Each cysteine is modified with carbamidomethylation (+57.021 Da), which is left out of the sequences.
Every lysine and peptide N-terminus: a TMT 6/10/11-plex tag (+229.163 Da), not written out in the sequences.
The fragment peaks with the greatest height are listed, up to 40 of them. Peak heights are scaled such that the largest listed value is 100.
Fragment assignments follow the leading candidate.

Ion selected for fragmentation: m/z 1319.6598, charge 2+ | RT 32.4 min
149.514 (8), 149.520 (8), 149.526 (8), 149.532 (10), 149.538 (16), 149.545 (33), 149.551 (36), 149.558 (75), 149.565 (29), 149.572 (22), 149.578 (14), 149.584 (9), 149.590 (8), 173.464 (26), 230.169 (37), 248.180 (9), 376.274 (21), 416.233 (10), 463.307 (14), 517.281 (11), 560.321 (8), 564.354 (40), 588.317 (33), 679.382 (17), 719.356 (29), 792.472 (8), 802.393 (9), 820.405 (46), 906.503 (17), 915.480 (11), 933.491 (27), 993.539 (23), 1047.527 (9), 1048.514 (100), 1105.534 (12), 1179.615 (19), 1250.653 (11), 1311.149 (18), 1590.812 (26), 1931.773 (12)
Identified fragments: 376.274 y1+ | 463.307 y2+ | 564.354 y3+ | 679.382 y4+ | 792.472 y5+ | 906.503 y6+ | 993.539 y7+ | 1179.615 y8+ | 1250.653 y9+ | 1590.812 y12+ | 416.233 b2+ | 517.281 b3+ | 588.317 b4+ | 719.356 b5+ | 820.405 b6+ | 933.491 b7+ | 1048.514 b8+ | 1105.534 b9+ | 802.393 b6-H2O+ | 915.480 b7-H2O+ | 560.321 a4+ | 1311.149 parent-NH3++ | 230.169 tag ion
Likeliest peptide: GETAMTIN(+0.98)GPWAWSNIDTSK (confidence 99%)
PTMs: deamidation on N8 | Calculated mass: 2637.3150 Da | Precursor mass error: -3.8 ppm | Organism: Escherichia coli | Neutral mass: 2637.305 Da

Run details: In terms of species, the sample is from Thermochaetoides thermophila. Sample conditions: strain: CGMCC 3.17990; material: mycelium; medium: CCM medium; time: 3 days growth; temperature: 30, 50 and 55 °C mixed in one TMT set; fraction: 2. For digestion, trypsin was used. Spectra from Q Exactive Plus, fragmentation method HCD.